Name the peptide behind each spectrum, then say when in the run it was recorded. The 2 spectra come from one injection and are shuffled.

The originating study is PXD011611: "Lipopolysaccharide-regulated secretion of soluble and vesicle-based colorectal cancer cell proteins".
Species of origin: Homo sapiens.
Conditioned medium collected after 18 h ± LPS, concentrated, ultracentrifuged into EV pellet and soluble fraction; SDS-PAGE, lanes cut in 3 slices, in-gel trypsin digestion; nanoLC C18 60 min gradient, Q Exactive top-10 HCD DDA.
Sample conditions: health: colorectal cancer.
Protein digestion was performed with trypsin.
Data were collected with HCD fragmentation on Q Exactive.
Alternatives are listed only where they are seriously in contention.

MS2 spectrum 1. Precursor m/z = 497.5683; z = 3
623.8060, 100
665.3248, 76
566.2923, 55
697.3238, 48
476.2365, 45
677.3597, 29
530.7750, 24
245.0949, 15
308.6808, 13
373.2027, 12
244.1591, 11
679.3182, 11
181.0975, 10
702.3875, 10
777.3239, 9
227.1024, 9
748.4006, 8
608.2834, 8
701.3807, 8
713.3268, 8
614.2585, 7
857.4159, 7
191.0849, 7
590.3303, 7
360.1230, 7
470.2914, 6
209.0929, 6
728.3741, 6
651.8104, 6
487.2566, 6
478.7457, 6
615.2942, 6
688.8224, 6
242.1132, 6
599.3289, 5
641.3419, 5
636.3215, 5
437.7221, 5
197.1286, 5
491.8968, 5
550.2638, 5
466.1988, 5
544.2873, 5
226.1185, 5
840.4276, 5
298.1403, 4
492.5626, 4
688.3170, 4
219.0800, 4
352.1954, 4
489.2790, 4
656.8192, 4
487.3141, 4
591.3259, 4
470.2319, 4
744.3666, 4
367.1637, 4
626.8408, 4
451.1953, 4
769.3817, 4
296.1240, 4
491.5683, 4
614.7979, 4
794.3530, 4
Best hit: PM[Oxidation]DASVEEEGVRR (confidence 99%)
Fragment matches: b2-CH4SO = 181.0975; y4 2+ = 244.1591; b2 = 245.0949; b3-CH4SO = 296.1240; y5 2+ = 308.6808; b3 = 360.1230; b4-CH4SO = 367.1637; y6 2+ = 373.2027; y7 2+ = 437.7221; p-CH4SO 3+ = 476.2365; y8-NH3 2+ = 478.7457; y8 2+ = 487.2566; y4 = 487.3141; p-H2O 3+ = 491.5683; p-NH3 3+ = 491.8968; y9 2+ = 530.7750; y10 2+ = 566.2923; y5-NH3 = 599.3289; y11-H2O 2+ = 614.7979; y11-NH3 2+ = 615.2942; y11 2+ = 623.8060; y12-CH4SO 2+ = 665.3248; y12-H2O 2+ = 688.3170; y12-H2O 2+ M+1 = 688.8224; y12 2+ = 697.3238; y6-NH3 = 728.3741; y7-NH3 = 857.4159
tR = 21.2 min

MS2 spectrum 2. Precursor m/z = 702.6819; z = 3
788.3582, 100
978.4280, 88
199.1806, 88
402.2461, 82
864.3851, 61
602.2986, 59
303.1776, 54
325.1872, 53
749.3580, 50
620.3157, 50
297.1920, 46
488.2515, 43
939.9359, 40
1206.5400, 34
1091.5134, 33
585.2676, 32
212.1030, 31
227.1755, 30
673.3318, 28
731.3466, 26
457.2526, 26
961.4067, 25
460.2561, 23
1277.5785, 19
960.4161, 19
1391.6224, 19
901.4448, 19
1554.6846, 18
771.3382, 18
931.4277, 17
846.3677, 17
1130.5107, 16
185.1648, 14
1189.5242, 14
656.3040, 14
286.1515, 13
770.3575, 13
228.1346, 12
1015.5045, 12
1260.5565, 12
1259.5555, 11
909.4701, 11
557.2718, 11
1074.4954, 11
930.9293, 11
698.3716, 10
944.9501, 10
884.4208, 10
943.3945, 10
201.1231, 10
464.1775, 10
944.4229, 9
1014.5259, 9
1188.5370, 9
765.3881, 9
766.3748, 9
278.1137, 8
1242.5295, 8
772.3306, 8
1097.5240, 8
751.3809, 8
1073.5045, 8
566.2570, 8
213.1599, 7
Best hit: IIPGGIYDADLNDEW[Dioxidation]VQR (confidence 90%)
Fragment matches: a2 = 199.1806; internal-PGG = 212.1030; b2 = 227.1755; internal-LN = 228.1346; y2-NH3 = 286.1515; y2 = 303.1776; internal-IPGG = 325.1872; y3 = 402.2461; internal-PGGIY = 488.2515; y4 = 620.3157; y5-H2O = 731.3466; y5 = 749.3580; y6-H2O = 846.3677; y6 = 864.3851; y16-H2O 2+ = 931.4277; y7-H2O = 960.4161; y7-NH3 = 961.4067; y7 = 978.4280; b10 = 1015.5045; y8-H2O = 1073.5045; y8-NH3 = 1074.4954; y8 = 1091.5134; y9-H2O = 1188.5370; y9 = 1206.5400; y10-H2O = 1259.5555; y10-NH3 = 1260.5565; y10 = 1277.5785
tR = 55.3 min